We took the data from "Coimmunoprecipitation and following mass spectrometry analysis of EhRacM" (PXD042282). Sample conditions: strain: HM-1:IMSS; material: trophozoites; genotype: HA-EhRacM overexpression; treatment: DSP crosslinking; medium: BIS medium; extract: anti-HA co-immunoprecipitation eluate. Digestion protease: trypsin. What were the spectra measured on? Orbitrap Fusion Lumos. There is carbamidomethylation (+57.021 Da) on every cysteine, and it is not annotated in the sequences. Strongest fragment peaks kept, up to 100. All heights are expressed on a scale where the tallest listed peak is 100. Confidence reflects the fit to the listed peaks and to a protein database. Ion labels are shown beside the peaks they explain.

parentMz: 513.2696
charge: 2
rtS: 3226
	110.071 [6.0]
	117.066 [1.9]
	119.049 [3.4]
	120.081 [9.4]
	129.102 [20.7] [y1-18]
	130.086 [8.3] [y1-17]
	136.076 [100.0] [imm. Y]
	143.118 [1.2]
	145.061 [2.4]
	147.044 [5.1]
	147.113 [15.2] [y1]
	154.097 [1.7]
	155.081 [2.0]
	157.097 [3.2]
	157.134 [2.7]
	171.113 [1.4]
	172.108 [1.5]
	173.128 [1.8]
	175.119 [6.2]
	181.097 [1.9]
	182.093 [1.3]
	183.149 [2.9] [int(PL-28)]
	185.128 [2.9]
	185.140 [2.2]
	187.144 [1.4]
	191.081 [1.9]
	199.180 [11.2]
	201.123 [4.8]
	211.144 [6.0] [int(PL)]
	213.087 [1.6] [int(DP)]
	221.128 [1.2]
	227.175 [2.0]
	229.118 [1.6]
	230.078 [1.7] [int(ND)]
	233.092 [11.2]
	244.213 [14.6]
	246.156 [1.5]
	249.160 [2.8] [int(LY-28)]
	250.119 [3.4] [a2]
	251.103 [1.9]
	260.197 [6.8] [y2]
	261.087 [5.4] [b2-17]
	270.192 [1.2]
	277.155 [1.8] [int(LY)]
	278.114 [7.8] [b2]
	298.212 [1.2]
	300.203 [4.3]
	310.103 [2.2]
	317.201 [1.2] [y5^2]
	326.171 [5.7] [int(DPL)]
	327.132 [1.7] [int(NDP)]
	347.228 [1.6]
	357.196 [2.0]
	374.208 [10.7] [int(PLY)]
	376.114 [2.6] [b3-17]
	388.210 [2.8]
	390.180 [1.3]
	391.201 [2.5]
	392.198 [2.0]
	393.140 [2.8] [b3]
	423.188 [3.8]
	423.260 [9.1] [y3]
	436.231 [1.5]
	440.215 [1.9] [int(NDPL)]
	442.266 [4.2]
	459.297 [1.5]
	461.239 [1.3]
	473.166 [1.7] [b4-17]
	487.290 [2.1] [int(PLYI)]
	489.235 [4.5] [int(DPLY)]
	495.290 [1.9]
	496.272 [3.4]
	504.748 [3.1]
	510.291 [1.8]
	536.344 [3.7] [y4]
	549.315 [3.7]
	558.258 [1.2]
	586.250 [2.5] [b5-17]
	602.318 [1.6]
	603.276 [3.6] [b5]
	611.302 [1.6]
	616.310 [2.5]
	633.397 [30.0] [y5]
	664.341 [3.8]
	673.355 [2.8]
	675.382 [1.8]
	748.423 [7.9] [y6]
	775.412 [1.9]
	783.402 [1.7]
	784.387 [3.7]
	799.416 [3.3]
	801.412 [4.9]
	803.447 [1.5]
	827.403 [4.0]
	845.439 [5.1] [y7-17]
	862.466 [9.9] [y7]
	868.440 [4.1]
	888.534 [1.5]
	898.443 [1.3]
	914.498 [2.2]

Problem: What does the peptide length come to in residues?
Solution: It has 8 residues.

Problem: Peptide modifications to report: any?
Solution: No reportable modification.

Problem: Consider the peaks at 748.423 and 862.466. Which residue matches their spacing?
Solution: Gap: 114.043 | Match: asparagine (N) | Residue mass: 114.043

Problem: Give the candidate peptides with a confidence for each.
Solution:
1. YNDPLYIK (confidence 99%)

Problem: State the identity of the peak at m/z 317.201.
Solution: The peak at m/z 317.201 is y5^2: the last 5 residues (PLYIK), charge 2+.